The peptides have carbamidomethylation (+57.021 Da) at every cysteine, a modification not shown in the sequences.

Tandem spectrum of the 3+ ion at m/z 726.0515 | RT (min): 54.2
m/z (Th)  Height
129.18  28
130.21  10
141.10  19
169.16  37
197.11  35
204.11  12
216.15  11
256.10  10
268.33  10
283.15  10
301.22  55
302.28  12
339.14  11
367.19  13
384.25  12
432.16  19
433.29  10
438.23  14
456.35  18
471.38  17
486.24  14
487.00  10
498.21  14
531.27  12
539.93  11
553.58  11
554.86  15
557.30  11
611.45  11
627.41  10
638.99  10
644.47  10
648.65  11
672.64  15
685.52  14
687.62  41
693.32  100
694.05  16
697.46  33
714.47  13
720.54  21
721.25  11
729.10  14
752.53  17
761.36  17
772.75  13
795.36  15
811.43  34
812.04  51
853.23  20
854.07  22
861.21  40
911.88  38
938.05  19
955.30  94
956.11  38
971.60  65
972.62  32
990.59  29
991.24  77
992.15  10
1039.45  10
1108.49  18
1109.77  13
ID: VPASTVTQGNLHPETLIEGGR (99%)
Intensity explained: 44% | From protein: Uroporphyrinogen decarboxylase (hemE, A0AAX3WLZ1) | Position in protein: 304-324 | Taxon: Methylorubrum extorquens | Order not shown by the fragments: Q8-N10, P13-T15, I17-R21
What each peak is:
| m/z | ion |
|---|---|
| 693.32 | y20³⁺ |
| 955.30 | y18²⁺ or b10 |
| 971.60 | y9 |
| 861.21 | y16²⁺ |
| 911.88 | y17²⁺ |
| 169.16 | a2 |
| 197.11 | b2 |
| 811.43 | y15²⁺ |
| 972.62 | y9 isotope |
| 990.59 | y19²⁺ |
| 456.35 | b5 |
| 1108.49 | y10 |
| 761.36 | y14²⁺ |
| 554.86 | y10²⁺ |
| 486.24 | y9²⁺ |
| 531.27 | y5 |
| 611.45 | y11²⁺ |
| 268.33 | b3 |
| 644.47 | y6 |
| 1039.45 | y20²⁺ |
| 627.41 | y6-NH3 |

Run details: Biological source: Methylorubrum extorquens PA1. The sample: strain: PA1; material: bacterial cells. Cleavage enzyme: trypsin. For these measurements the instrument was Orbitrap Fusion and fragmentation was done by HCD. MS2 resolution: low (0.5 m/z tolerance).